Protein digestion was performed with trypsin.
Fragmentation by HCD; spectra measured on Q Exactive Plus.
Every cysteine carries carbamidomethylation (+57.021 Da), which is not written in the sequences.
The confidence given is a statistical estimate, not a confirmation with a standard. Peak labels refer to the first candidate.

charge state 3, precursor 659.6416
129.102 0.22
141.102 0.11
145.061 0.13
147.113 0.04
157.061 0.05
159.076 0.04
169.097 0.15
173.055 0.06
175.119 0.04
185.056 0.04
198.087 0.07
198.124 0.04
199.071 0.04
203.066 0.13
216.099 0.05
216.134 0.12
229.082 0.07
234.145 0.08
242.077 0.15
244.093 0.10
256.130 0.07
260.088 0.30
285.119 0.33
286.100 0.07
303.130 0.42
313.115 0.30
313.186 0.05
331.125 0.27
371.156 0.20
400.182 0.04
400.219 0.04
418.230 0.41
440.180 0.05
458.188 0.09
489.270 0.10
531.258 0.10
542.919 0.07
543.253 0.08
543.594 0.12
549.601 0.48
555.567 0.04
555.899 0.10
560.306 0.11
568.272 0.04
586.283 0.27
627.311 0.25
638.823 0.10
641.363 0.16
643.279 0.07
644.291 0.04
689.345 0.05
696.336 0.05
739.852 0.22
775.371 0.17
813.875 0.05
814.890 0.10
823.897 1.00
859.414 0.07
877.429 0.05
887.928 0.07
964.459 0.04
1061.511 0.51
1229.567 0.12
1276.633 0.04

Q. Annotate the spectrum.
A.
| m/z | ion |
|---|---|
| 147.11 | y1 |
| 234.15 | y2 |
| 418.23 | y4 |
| 489.27 | y5 |
| 560.31 | y6 |
| 689.35 | y7 |
| 877.43 | y9 |
| 964.46 | y10 |
| 1061.51 | y11 |
| 531.26 | y11++ |
| 1276.63 | y13 |
| 638.82 | y13++ |
| 696.34 | y14++ |
| 739.85 | y15++ |
| 775.37 | y16++ |
| 823.90 | y17++ |
| 859.41 | y18++ |
| 887.93 | y19++ |
| 203.07 | b2 |
| 260.09 | b3 |
| 331.13 | b4 |
| 129.10 | y1-H2O |
| 216.13 | y2-H2O |
| 400.22 | y4-H2O |
| 814.89 | y17-H2O++ |
| 185.06 | b2-H2O |
| 242.08 | b3-H2O |
| 313.12 | b4-H2O |
| 303.13 | a4 |
| 141.10 | int. AP-CO |
| 145.06 | int. DG-CO |
| 159.08 | int. AS |
| 169.10 | int. AP |
| 173.06 | int. DG |
| 244.09 | int. DGA |
| 256.13 | int. PAS |
| 313.19 | int. SKP |
| 371.16 | int. PASD |
| 458.19 | int. PASDS |
| 586.28 | int. PASDSK |

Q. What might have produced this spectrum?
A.
1. SDGAPASDSKPSSTEAAPSSK (confidence 0.99)

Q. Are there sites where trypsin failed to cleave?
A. None were missed.